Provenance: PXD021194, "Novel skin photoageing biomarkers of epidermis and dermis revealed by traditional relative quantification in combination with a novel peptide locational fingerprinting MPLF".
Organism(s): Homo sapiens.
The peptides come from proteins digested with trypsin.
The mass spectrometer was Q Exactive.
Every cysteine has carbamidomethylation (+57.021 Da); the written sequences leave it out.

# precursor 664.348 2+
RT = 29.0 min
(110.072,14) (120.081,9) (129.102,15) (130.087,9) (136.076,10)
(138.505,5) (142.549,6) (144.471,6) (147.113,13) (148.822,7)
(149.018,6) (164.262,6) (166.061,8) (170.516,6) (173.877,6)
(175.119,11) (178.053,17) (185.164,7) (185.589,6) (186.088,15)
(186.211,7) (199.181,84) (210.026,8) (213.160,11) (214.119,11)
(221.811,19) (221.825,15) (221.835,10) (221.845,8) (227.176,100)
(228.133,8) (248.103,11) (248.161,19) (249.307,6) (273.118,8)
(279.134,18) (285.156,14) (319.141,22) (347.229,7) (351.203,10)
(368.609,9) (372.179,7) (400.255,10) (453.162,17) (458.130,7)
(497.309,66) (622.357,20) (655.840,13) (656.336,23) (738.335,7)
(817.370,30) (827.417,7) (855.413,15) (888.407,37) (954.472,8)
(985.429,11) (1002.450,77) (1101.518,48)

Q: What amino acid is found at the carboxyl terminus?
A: Lysine, written K.

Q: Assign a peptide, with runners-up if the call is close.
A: ILVNACCPGPVK
Probability: 99%

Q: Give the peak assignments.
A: 129.102: y1-H2O, 130.087: y1-NH3, 147.113: y1, 185.164: int LV-CO, 186.088: int NA, 199.181: a2, 213.160: int LV, 214.119: int VN, 227.176: b2, 285.156: int VNA, 351.203: int PGPV, 400.255: y4, 497.309: y5, 655.840: precursor-NH3^2, 817.370: y7, 888.407: y8, 985.429: y9-NH3, 1002.450: y9, 1101.518: y10

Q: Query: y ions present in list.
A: y1, y4, y5, y7, y8, y9 and y10.

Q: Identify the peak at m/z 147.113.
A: The peak at m/z 147.113 is assigned to y1, which represents the last residue (K), charge 1+.